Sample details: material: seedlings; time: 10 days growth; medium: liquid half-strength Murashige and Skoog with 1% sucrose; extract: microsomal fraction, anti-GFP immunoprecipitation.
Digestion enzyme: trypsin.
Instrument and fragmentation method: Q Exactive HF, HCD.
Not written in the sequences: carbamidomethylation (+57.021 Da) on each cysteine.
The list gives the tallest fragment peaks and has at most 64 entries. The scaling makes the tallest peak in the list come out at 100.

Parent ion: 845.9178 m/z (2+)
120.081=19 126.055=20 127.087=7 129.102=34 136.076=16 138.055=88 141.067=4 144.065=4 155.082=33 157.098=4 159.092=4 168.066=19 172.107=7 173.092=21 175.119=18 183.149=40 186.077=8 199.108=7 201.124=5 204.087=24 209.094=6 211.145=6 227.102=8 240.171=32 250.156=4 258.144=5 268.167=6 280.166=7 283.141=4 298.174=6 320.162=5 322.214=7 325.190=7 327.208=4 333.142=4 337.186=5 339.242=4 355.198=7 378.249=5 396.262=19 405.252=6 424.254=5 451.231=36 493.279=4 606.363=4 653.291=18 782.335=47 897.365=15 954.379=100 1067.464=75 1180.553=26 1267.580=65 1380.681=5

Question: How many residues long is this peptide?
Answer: Residues: 16.

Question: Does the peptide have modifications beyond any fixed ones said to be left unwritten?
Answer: No modifications to list.

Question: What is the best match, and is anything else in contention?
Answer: GVGPISLIGDESDFER
Probability correct: 99%

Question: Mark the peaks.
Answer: Imm-F = 120.081, int. GP-CO = 127.087, a2 = 129.102, int. GP = 155.082, b2 = 157.098, y1 = 175.119, int. PI-CO = 183.149, int. IS = 201.124, int. PI = 211.145, int. GPI = 268.167, int. GPIS = 355.198, a5 = 396.262, b5 = 424.254, y3 = 451.231, b6-H2O = 493.279, b7-H2O = 606.363, y5 = 653.291, y6 = 782.335, y7 = 897.365, y8 = 954.379, y9 = 1067.464, y10 = 1180.553, y11 = 1267.580, y12 = 1380.681

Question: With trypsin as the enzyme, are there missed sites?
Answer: There are none.

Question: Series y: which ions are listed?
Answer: y1, y3, y5, y6, y7, y8, y9, y10, y11 and y12.

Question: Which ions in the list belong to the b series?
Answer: b2 and b5.